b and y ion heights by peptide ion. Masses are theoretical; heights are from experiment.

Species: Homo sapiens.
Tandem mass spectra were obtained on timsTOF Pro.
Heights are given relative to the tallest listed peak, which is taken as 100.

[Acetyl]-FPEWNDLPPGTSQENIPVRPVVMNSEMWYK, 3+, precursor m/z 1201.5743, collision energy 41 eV
831.331 64 b6
1110.551 96 y18++
1154.067 98 y19++
1195.542 100 b10
1204.590 64 y20++
1330.154 87 y23++
1383.644 81 y11

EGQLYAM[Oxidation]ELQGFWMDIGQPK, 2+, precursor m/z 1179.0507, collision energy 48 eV
315.130 100 b3
428.214 60 b4
429.246 42 y4
542.330 53 y5
657.357 52 y6
662.314 29 b6
788.397 41 y7
809.350 46 b7
938.392 90 b8
974.476 47 y8
1051.476 68 b9
1121.545 53 y9
1178.566 47 y10
1179.535 58 b10
1306.625 38 y11
1419.709 36 y12
1548.752 54 y13
1569.704 19 b13

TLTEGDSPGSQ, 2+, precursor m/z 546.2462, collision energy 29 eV
234.108 83 y2
316.187 65 b3
388.183 77 y4
617.278 9 b6
647.263 62 y7
704.310 93 b7
776.306 43 y8
858.384 100 b9

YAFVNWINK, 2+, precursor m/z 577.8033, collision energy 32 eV
235.108 12 b2
261.156 24 y2
374.240 41 y3
382.176 20 b3
481.245 27 b4
560.319 55 y4
595.287 10 b5
674.362 84 y5
773.430 100 y6
781.367 11 b6
894.451 2 b7
920.499 86 y7
991.536 51 y8

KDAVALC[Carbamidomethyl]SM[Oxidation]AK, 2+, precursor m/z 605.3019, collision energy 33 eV
414.235 100 b4
452.217 55 y4
725.332 56 y6
758.387 81 b7
966.475 41 y9
1081.502 50 y10

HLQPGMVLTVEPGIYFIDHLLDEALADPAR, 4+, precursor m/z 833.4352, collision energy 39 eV
343.209 64 y3
379.209 65 b3
458.236 47 y4
664.324 53 b6
680.358 69 b13++
713.394 55 y7
763.392 100 b7
848.439 42 y15++
876.476 43 b8
957.464 41 y9
977.524 16 b9
1063.549 40 y19++
1183.632 67 y11
1205.635 51 b11
1435.718 30 y13

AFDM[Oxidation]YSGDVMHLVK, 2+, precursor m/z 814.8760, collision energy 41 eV
334.140 49 b3
481.175 86 b4
496.324 59 y4
627.365 94 y5
644.238 34 b5
726.433 30 y6
788.292 90 b7
841.460 14 y7
898.482 65 y8
903.319 39 b8
985.514 100 y9
1002.387 14 b9
1148.577 43 y10
1410.639 40 y12
1482.639 86 b13

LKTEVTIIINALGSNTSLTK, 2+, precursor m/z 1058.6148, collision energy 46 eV
472.277 58 b4
549.324 49 y5
571.345 71 b5
663.367 73 y6
672.393 76 b6
785.477 52 b7
807.421 48 y8
898.561 33 b8
1218.669 18 y12
1309.809 34 b12
1331.753 100 y13
1545.885 77 y15

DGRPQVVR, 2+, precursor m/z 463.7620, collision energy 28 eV
274.187 38 y2
329.157 39 b3
501.314 45 y4
554.268 70 b5
598.367 100 y5
653.337 35 b6
752.405 22 b7

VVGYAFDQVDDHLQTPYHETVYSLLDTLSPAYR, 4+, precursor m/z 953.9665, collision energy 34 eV
256.166 60 b3
506.272 72 y4
518.277 100 y9++
593.304 47 y5
637.334 39 b6
706.388 38 y6
752.361 52 b7
807.436 54 y7
922.463 47 y8
1035.547 51 y9
1389.656 34 b24++

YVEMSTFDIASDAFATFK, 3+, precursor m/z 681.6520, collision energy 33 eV
294.181 92 y2
392.182 68 b3
466.266 100 y4
613.334 47 y5
684.372 89 y6
711.302 100 b6
799.398 68 y7
886.430 79 y8
957.468 75 y9
973.397 67 b8

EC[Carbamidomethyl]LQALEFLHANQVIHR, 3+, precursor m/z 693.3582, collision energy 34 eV
290.081 36 b2
312.178 51 y2
403.165 11 b3
425.262 100 y3
524.330 21 y4
544.310 59 y9++
602.260 65 b5
617.844 43 y10++
652.389 32 y5
682.365 33 y11++
715.344 28 b6
738.907 53 y12++
766.432 11 y6
774.426 54 y13++
837.469 48 y7
838.455 34 y14++
894.997 58 y15++
952.478 26 b16++
974.528 45 y8
1087.612 26 y9
1234.680 57 y10